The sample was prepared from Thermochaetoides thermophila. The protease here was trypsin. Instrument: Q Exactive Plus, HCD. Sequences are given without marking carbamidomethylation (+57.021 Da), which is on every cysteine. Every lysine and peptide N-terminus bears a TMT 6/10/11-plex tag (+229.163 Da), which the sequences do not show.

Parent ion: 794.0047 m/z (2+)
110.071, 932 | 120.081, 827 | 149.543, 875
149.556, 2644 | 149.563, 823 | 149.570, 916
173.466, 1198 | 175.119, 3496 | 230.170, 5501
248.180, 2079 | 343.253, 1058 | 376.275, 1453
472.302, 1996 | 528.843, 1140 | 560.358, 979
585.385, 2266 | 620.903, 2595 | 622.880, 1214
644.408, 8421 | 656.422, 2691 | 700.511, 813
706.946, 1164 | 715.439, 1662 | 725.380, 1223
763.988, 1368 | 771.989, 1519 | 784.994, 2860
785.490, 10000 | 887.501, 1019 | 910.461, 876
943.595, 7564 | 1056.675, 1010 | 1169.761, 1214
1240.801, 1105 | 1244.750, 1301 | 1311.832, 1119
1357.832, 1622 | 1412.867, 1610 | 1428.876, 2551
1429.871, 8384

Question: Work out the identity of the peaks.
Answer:
175.119 → y_1 +R
644.408 → y_6
1244.750 → y_9 +KQD
622.880 → y_9²⁺
343.253 → b_1 +L
700.511 → b_2 +K
943.595 → b_4 +QD
1056.675 → b_5 +I
528.843 → b_5²⁺
1169.761 → b_6 +I
585.385 → b_6²⁺
1240.801 → b_7 +A
620.903 → b_7²⁺
1311.832 → b_8 +A
656.422 → b_8²⁺
706.946 → b_9²⁺ +T
784.994 → precursor-H2O²⁺
785.490 → precursor-NH3²⁺
230.170 → cleaved tag

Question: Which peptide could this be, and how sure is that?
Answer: LKQDIIAATR
Confidence: 99%

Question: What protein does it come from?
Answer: O-methyltransferase C-terminal domain-containing protein (CTHT_0014040, G0S1L6, Chaetomium thermophilum), residues 133 to 142.

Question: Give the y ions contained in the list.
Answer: y1, y6 and y9.